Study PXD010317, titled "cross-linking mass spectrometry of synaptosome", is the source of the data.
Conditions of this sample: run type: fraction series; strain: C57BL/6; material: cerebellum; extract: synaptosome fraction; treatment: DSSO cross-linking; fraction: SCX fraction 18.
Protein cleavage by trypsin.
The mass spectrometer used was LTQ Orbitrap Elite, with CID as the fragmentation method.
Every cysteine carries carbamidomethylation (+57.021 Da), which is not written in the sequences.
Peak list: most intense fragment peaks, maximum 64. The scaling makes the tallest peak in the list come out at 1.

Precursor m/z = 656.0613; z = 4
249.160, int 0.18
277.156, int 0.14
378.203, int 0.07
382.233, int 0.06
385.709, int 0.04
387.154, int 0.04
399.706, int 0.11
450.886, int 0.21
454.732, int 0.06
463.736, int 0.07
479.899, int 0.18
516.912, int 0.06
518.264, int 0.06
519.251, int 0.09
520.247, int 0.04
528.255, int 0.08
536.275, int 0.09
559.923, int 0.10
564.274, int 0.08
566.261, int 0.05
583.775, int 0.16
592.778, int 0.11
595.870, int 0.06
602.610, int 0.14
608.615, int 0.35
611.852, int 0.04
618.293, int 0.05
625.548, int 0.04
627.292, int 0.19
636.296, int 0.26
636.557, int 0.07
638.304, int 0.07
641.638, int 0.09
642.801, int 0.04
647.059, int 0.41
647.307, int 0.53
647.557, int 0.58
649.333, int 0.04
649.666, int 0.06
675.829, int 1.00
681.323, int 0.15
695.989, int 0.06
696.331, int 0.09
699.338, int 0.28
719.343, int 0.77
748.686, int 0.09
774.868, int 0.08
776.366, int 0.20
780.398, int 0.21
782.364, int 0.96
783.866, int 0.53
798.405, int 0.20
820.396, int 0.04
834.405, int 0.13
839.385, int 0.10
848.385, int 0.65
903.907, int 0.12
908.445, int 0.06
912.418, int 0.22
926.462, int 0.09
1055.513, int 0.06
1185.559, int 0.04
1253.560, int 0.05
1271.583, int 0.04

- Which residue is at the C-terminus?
  Lysine, i.e. K.

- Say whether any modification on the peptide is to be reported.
  Negative.

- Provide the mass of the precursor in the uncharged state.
  Mass (neutral) 2620.216 Da, computed as (m/z − 1.00728) × 4.

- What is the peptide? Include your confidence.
  YLTGTYVQEESPEDMDAGGRFKK, probability 0.99

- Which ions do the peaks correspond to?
  382.23 → y7++
675.83 → y12++
450.89 → y12+++
719.34 → y13++
479.90 → y13+++
783.87 → y14++
848.39 → y15++
912.42 → y16++
608.62 → y16+++
641.64 → y17+++
695.99 → y18+++
748.69 → y20+++
782.36 → y21+++
277.16 → b2+
378.20 → b3+
536.28 → b5+
699.34 → b6+
798.41 → b7+
926.46 → b8+
1055.51 → b9+
1271.58 → b11+
618.29 → y11-H2O++
774.87 → y14-H2O++
839.39 → y15-H2O++
903.91 → y16-NH3++
518.26 → b5-H2O+
681.32 → b6-H2O+
780.40 → b7-H2O+
908.45 → b8-H2O+
1253.56 → b11-H2O+
249.16 → a2+
387.15 → internal QEE

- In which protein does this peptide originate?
  Arf-GAP with GTPase, ANK repeat and PH domain-containing protein 1 (Agap1, E9Q3K3), residues 339 to 361.

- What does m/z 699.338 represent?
  The signal at m/z 699.338 corresponds to b6+, namely the first 6 residues (YLTGTY), charge 1+.

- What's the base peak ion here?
  The peak at m/z 675.829 is the ion y12++, which here means the last 12 residues (PEDMDAGGRFKK), charge 2+.